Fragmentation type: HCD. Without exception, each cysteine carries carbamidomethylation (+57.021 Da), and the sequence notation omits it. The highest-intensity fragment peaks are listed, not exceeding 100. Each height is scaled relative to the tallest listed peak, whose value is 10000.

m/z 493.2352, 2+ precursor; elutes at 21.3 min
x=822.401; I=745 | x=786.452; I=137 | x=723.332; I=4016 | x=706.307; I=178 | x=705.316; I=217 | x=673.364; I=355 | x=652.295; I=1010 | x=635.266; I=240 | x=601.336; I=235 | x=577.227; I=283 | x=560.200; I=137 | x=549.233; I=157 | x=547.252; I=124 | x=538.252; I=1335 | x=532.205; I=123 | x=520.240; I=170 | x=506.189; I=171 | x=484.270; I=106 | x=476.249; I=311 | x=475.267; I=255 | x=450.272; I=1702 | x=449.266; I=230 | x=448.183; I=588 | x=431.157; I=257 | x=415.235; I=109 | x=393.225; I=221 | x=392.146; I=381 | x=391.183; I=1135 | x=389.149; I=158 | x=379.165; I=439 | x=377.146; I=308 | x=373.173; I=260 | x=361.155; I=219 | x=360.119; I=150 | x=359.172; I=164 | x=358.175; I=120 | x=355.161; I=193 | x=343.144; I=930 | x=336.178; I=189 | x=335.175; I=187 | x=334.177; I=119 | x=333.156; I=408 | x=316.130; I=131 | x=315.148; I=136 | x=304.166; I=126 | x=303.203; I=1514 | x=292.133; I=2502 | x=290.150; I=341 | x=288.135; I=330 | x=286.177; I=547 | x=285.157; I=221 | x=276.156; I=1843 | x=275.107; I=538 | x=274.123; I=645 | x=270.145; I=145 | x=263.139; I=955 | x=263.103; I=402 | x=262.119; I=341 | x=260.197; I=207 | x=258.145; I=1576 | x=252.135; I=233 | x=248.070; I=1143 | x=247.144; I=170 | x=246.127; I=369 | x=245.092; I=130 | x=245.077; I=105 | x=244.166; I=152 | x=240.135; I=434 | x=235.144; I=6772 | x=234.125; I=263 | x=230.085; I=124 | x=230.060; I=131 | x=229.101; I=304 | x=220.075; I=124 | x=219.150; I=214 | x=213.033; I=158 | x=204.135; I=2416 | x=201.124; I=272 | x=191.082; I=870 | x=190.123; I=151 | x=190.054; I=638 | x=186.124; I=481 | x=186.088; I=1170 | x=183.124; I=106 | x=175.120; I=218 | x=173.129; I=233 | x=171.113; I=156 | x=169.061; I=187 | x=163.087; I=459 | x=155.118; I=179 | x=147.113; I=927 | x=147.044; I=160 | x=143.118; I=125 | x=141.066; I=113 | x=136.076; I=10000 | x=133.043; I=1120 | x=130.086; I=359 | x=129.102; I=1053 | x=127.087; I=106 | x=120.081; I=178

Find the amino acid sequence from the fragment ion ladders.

Neutral mass 984.456 Da (precursor m/z 493.2352, 2+).

We read the y series from the C-terminus, starting from water plus a proton (19.018):
y1 147.113: +128.095 = K
y2 276.156: +129.043 = E
y3 391.183: +115.027 = D
y4 538.252: +147.069 = F
y5 652.295: +114.043 = N
y6 723.332: +71.037 = A
y7 822.401: +99.069 = V
The last y ion falls 163.06 short of MH+, which corresponds to Y

b ladder, starting at 1.007 for a proton, read from the N-terminus:
b2 263.139: +262.132 = possibly V + Y (order not shown)
b3 334.177: +71.038 = A

The matched sequence, YVANFDEK, has a theoretical mass of 984.455 Da.

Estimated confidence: very high, 99%
Peak identities: 120.081 immonium F | 129.102 y1-H2O | 130.086 y1-NH3 | 136.076 immonium Y | 143.118 int(VA-CO) | 147.113 y1 | 171.113 int(VA) | 186.088 int(AN) | 234.125 int(NF-CO) | 235.144 a2 | 245.077 int(DE) | 258.145 y2-H2O | 262.119 int(NF) | 263.103 int(FD) | 263.139 b2 | 276.156 y2 | 285.157 int(VAN) | 333.156 int(ANF) | 334.177 b3 | 373.173 y3-H2O | 377.146 int(NFD) | 391.183 y3 | 392.146 int(FDE) | 448.183 int(ANFD) | 506.189 int(NFDE) | 520.240 y4-H2O | 538.252 y4 | 635.266 y5-NH3 | 652.295 y5 | 705.316 y6-H2O | 706.307 y6-NH3 | 723.332 y6 | 822.401 y7